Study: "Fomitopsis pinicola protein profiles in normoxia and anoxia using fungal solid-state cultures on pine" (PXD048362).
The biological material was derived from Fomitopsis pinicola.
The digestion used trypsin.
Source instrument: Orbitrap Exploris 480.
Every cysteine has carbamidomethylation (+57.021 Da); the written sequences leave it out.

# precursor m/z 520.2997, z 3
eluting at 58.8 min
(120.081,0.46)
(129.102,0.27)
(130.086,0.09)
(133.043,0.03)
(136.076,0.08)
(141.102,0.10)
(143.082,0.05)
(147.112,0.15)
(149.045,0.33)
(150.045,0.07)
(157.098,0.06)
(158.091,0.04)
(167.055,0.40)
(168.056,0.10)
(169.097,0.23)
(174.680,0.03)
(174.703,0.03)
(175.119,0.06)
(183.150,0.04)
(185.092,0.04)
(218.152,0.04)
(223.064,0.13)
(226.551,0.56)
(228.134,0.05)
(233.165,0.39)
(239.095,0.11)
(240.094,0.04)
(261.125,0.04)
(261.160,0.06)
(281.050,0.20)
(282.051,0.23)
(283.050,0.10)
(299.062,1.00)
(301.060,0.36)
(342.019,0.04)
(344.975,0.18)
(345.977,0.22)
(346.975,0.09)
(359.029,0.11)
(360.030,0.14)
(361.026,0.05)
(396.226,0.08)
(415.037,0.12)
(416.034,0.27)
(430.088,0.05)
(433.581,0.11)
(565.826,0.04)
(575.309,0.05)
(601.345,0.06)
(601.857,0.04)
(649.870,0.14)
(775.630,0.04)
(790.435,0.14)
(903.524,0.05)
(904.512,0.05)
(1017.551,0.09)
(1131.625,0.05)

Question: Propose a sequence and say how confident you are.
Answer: FIPALNISKEDLAK
Confidence: 0.99

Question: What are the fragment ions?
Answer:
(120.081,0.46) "imm(F)"
(129.102,0.27) "y1-H2O"
(130.086,0.09) "y1-NH3"
(133.043,0.03) "?"
(136.076,0.08) "?"
(141.102,0.10) "?"
(143.082,0.05) "?"
(147.112,0.15) "y1"
(149.045,0.33) "?"
(150.045,0.07) "?"
(157.098,0.06) "?"
(158.091,0.04) "?"
(167.055,0.40) "?"
(168.056,0.10) "?"
(169.097,0.23) "?"
(174.680,0.03) "?"
(174.703,0.03) "?"
(175.119,0.06) "?"
(183.150,0.04) "?"
(185.092,0.04) "?"
(218.152,0.04) "y2"
(223.064,0.13) "?"
(226.551,0.56) "?"
(228.134,0.05) "?"
(233.165,0.39) "a2"
(239.095,0.11) "?"
(240.094,0.04) "?"
(261.125,0.04) "?"
(261.160,0.06) "b2"
(281.050,0.20) "?"
(282.051,0.23) "?"
(283.050,0.10) "?"
(299.062,1.00) "?"
(301.060,0.36) "?"
(342.019,0.04) "?"
(344.975,0.18) "?"
(345.977,0.22) "?"
(346.975,0.09) "?"
(359.029,0.11) "?"
(360.030,0.14) "?"
(361.026,0.05) "?"
(396.226,0.08) "internal PALN"
(415.037,0.12) "?"
(416.034,0.27) "?"
(430.088,0.05) "?"
(433.581,0.11) "y12+++"
(565.826,0.04) "y10++"
(575.309,0.05) "y5"
(601.345,0.06) "y11++"
(601.857,0.04) "?"
(649.870,0.14) "y12++"
(775.630,0.04) "?"
(790.435,0.14) "y7"
(903.524,0.05) "y8"
(904.512,0.05) "?"
(1017.551,0.09) "y9"
(1131.625,0.05) "?"